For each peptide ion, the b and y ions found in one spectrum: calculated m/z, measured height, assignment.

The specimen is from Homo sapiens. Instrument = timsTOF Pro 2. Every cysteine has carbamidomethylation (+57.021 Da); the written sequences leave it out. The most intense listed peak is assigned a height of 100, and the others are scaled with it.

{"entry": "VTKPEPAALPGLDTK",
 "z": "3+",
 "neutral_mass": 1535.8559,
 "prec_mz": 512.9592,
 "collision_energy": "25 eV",
 "mz": [248.160,315.676,326.687,362.205,363.187,372.219,397.724,454.266,476.271,491.782,502.792,533.293,555.314,604.830,630.346,668.877,719.401,723.404,743.430,794.441,814.467,885.504,907.525],
 "intensity": [23,91,43,51,21,100,58,49,10,48,33,44,18,61,83,56,43,72,40,22,36,24,52],
 "ion": ["y2","y6^2+","b6^2+","b7^2+","y3","y7^2+","b8^2+","b9^2+","y4","y10^2+","b10^2+","y5","b5","y12^2+","y6","y13^2+","y14^2+","b7","y7","b8","y8","y9","b9"]}

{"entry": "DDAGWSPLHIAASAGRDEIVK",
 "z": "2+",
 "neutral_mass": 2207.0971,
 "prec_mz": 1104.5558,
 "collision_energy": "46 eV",
 "mz": [632.231,887.495,979.427,1045.564,1116.601],
 "intensity": [74,77,62,23,100],
 "ion": ["b6","y8","b9","y10","y11"]}

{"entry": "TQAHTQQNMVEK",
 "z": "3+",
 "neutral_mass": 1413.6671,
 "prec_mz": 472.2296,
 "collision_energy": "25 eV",
 "mz": [230.114,276.155,301.151,334.162,375.224,398.191,438.210,455.212,489.240,506.264,539.257,557.769,593.288,620.307,657.317,667.316,748.366,795.374,876.424,977.472],
 "intensity": [23,15,6,31,7,20,26,49,29,8,15,24,100,49,53,31,29,8,6,14],
 "ion": ["b2","y2","b3","b6^2+","y3","b7^2+","b4","b8^2+","y8^2+","y4","b5","y9^2+","y10^2+","y5","y11^2+","b6","y6","b7","y7","y8"]}